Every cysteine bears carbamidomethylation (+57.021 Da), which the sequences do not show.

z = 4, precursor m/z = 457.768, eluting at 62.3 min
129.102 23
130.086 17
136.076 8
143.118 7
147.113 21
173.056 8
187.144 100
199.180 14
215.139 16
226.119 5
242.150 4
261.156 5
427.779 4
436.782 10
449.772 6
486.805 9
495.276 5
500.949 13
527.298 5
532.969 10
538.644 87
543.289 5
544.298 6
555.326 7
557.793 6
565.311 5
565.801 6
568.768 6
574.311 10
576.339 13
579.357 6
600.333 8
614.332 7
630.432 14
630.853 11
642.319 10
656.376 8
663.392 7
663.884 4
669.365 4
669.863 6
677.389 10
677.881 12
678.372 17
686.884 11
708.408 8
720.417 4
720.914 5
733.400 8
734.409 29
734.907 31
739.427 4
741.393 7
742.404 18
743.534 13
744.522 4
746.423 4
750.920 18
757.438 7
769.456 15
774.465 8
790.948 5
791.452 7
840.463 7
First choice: TLIQERDVVIRLMNK, very high, 99%
Modifications: none
Calculated monoisotopic mass: 1827.0400 Da
Backbone bonds with an ion: 8 of 14
Taxon: Homo sapiens
Precursor neutral mass: 1827.043 Da
What each peak is:
129.102 23 y1-H2O
130.086 17 y1-NH3
136.076 8 ?
143.118 7 ?
147.113 21 y1
173.056 8 ?
187.144 100 a2
199.180 14 ?
215.139 16 b2
226.119 5 ?
242.150 4 IQ internal
261.156 5 y2
427.779 4 ?
436.782 10 ?
449.772 6 ?
486.805 9 y8²⁺
495.276 5 ?
500.949 13 y12³⁺
527.298 5 IQER internal
532.969 10 ?
538.644 87 y13³⁺
543.289 5 ?
544.298 6 ?
555.326 7 ?
557.793 6 ?
565.311 5 ?
565.801 6 ?
568.768 6 ?
574.311 10 ?
576.339 13 y14³⁺
579.357 6 ?
600.333 8 ?
614.332 7 ?
630.432 14 ?
630.853 11 ?
642.319 10 ?
656.376 8 ?
663.392 7 ?
663.884 4 ?
669.365 4 ?
669.863 6 ?
677.389 10 ?
677.881 12 y11-H2O²⁺
678.372 17 y11-NH3²⁺
686.884 11 y11²⁺
708.408 8 ?
720.417 4 ?
720.914 5 ?
733.400 8 ?
734.409 29 ?
734.907 31 ?
739.427 4 ?
741.393 7 ?
742.404 18 y12-NH3²⁺
743.534 13 ?
744.522 4 ?
746.423 4 ?
750.920 18 y12²⁺
757.438 7 y6-NH3
769.456 15 ?
774.465 8 y6
790.948 5 ?
791.452 7 ?
840.463 7 ?

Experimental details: Sample: Homo sapiens. Experimental condition: strain: U2OS; treatment: hydroxyurea; time: 24 h; extract: His10-SUMO-2 conjugate purification (denaturing). The peptides come from proteins digested with trypsin. Fragmentation | HCD.